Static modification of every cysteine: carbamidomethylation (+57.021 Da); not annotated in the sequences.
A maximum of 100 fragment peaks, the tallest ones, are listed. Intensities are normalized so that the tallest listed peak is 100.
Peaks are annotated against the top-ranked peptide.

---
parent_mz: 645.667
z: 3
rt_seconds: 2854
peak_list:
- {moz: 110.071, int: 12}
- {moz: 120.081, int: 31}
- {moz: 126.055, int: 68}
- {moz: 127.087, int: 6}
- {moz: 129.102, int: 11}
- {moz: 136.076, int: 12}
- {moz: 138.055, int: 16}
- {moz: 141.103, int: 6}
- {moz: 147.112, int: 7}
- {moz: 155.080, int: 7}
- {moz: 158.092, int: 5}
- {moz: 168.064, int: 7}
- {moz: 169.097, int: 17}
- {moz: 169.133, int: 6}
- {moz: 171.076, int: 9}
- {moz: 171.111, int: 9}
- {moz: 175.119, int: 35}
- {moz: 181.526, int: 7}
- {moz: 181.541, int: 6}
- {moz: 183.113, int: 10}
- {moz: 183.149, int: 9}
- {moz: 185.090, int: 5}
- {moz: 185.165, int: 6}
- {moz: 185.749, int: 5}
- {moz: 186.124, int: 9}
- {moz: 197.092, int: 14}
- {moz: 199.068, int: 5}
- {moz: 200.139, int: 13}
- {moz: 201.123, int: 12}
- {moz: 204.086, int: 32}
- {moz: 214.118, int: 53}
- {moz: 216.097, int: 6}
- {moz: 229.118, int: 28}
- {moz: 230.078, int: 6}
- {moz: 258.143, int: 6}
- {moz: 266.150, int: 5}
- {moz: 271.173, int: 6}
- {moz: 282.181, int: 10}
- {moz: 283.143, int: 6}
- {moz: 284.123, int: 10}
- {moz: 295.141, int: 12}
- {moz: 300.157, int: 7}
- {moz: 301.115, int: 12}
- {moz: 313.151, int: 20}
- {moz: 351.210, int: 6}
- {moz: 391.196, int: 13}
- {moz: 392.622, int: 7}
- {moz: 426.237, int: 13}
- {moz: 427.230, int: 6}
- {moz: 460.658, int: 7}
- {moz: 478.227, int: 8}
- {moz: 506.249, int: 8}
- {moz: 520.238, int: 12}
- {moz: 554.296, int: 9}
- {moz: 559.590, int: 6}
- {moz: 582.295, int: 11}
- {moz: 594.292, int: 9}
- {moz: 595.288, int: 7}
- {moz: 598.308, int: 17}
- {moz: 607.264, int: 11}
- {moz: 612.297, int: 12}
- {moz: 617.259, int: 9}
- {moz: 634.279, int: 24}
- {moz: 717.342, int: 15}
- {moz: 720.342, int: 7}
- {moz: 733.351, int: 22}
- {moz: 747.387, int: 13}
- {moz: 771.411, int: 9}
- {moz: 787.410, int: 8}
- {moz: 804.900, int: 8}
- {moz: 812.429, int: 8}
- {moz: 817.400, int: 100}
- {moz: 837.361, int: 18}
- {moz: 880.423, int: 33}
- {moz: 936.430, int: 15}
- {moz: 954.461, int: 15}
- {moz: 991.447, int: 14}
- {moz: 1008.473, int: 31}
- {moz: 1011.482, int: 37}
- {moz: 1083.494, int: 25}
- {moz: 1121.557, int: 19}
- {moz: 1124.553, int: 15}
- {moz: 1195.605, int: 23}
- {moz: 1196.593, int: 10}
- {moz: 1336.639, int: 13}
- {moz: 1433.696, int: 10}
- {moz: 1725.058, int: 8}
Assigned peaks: 175.119 = y1, 607.264 = y6, 720.342 = y7, 817.400 = y8, 954.461 = y9, 1011.482 = y10, 506.249 = y10++, 1124.553 = y11, 1195.605 = y12, 598.308 = y12++, 747.387 = y16++, 804.900 = y17++, 214.118 = b2, 158.092 = y1-NH3, 197.092 = b2-NH3, 186.124 = a2, 216.097 = internal GAS, 230.078 = internal DGG, 301.115 = internal DGGA, 426.237 = internal PLGAS, 110.071 = immonium H
What it could be:
- VNIDGGAIALGHPLGASGCR, 0.99
Elemental formula: C81H135N27O26S; Theoretical neutral mass: 1933.9792 Da; Protein: Acetyl-CoA acetyltransferase, cytosolic (Acat2, Q8CAY6); Taxon: Mus musculus; Measured neutral mass: 1933.979 Da

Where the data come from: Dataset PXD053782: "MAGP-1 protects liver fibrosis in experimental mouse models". The material is from Mus musculus. Recorded for this sample: material: liver extracellular matrix scaffold; genotype: wild type (Mfap2+/+ littermate); treatment: carbon tetrachloride (CCl4) injection; time: 8 weeks of CCl4; extract: decellularized insoluble matrix, in-solution digest. Peptides were produced with trypsin as the protease. Peptides were fragmented with HCD and the spectra were recorded on LTQ Orbitrap Elite.